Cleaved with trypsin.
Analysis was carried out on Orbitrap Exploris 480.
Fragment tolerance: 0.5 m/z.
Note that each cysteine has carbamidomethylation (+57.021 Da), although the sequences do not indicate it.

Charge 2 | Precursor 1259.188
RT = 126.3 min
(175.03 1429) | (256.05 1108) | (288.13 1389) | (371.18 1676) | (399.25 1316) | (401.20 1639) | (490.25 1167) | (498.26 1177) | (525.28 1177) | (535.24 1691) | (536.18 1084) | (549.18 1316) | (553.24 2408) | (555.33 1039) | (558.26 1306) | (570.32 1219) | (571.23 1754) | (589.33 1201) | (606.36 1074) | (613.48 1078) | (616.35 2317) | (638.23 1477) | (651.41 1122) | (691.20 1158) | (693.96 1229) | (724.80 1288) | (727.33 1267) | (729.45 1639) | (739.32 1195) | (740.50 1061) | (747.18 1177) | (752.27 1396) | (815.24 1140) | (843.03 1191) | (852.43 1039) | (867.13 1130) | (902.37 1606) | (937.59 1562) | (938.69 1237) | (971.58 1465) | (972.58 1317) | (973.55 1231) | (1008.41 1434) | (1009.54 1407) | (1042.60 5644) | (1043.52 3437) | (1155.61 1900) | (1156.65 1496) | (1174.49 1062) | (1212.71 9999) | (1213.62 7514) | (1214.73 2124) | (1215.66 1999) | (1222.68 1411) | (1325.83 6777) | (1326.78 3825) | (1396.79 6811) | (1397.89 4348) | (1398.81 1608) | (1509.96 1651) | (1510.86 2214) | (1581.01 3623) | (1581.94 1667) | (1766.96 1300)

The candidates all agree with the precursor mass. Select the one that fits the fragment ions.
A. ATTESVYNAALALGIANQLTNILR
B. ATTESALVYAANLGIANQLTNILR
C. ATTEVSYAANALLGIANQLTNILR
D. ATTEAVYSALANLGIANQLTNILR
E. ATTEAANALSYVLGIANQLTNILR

The answer is A, ATTESVYNAALALGIANQLTNILR.

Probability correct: 99%
Matched peaks:
ion	m/z
y1	175.03
b3-H2O	256.05
y2	288.13
y3	401.20
b5	490.25
y4-NH3	498.26
b6-H2O	571.23
b6	589.33
y5	616.35
y6	729.45
b7	752.27
y8	971.58
b10	1008.41
y9	1042.60
y9 13C	1043.52
y10	1155.61
y10 13C	1156.65
b12-H2O	1174.49
y11	1212.71
y11 13C	1213.62
y12	1325.83
y12 13C	1326.78
y13	1396.79
y13 13C	1397.89
y14	1509.96
y15	1581.01
y15 13C	1581.94